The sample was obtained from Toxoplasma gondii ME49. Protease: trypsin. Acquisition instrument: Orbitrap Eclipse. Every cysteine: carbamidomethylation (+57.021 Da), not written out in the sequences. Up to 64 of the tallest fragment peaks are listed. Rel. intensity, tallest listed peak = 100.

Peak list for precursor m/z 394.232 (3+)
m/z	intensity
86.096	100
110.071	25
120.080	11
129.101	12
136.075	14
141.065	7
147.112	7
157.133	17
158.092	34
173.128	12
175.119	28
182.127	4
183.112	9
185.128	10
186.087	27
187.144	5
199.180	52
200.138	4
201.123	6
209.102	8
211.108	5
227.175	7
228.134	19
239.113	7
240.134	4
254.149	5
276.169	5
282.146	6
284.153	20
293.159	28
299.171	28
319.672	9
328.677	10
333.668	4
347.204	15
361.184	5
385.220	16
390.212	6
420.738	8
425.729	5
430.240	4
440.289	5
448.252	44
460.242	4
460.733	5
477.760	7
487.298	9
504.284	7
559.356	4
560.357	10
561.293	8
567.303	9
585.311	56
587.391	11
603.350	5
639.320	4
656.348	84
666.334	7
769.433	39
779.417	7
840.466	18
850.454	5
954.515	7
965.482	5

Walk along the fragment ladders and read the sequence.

A precursor at m/z 394.232 with charge 3+ means a neutral mass of 1179.674 Da.

For the y series, read from the C-terminus and start from water plus a proton (19.018):
y1 175.119: +156.101 = R
y2 276.169: +101.050 = T
y3 347.204: +71.035 = A
y4 448.252: +101.048 = T
y5 585.311: +137.059 = H
y6 656.348: +71.037 = A
y7 769.433: +113.085 = L/I
y8 840.466: +71.033 = A
y9 954.515: +114.049 = N
Step from the final y ion to the whole peptide (MH+): 226.17 = a gap consistent with L/I + L/I

Result: [gap 226.17]NALAHTATR, incomplete where a mass is shown. Read L as L or I.

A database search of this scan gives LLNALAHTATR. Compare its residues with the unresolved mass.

Gap 226.17 -> LL (226.168)
The peptide's calculated mass is 1179.672 Da.

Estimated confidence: high, 99%
Identified fragments: immonium L/I at 86.10; immonium H at 110.07; internal-AL-28 at 157.13; y1-17 at 158.09; y1 at 175.12; internal-AL at 185.13; internal-NA at 186.09; a2 at 199.18; internal-LN-28 at 200.14; internal-AH at 209.10; b2 at 227.18; internal-LN at 228.13; internal-HT at 239.11; y2 at 276.17; y5-18^2+ at 284.15; y5^2+ at 293.16; internal-LNA at 299.17; y6-18^2+ at 319.67; y6^2+ at 328.68; y3 at 347.20; y7^2+ at 385.22; y8^2+ at 420.74; y4-18 at 430.24; y4 at 448.25; y9^2+ at 477.76; y5-18 at 567.30; y5 at 585.31; y6-17 at 639.32; y6 at 656.35; y7 at 769.43; y8 at 840.47; y9 at 954.52